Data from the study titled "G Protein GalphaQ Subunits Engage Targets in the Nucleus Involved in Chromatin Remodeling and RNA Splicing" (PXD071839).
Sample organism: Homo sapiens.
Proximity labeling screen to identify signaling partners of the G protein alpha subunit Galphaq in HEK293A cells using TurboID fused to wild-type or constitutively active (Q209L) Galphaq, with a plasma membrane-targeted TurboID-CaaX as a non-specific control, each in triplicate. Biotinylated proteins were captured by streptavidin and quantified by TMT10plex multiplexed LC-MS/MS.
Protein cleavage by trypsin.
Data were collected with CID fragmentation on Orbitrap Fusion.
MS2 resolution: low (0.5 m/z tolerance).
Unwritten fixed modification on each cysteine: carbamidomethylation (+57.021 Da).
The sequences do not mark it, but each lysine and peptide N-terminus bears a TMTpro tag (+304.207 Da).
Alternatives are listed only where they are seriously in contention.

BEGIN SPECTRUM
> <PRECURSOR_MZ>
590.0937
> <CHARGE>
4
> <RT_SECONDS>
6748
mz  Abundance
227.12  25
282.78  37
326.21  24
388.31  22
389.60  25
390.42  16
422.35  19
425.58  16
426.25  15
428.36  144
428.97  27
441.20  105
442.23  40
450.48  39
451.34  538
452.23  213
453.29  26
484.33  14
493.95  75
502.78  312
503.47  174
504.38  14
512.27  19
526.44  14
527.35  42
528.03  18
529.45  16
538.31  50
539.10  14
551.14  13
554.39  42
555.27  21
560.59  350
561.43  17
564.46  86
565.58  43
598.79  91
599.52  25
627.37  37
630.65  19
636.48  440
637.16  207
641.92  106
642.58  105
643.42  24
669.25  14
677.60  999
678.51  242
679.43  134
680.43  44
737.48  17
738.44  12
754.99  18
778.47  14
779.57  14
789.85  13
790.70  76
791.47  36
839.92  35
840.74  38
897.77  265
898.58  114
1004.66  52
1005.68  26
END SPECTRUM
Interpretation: MEGDLKAPEVDIK - 99%
Modifications: only the fixed ones | Backbone bonds with an ion: 7 of 12 | Protein's organism: Homo sapiens | Precursor neutral mass: 2356.346 Da | Order not shown by the fragments: M1-E2, G3-K6, P8-E9
Ion assignments:
mz,ion
282.78,y2++
451.34,y1
452.23,y1 iso1
493.95,y6-H2O++
502.78,y6++
538.31,y7++
564.46,y2
565.58,y2 iso1
598.79,y11+++
641.92,b6++
677.60,b7++
679.43,y3
680.43,y3 iso1
790.70,b9++
839.92,b10++
897.77,b11++
1004.66,y6
1005.68,y6 iso1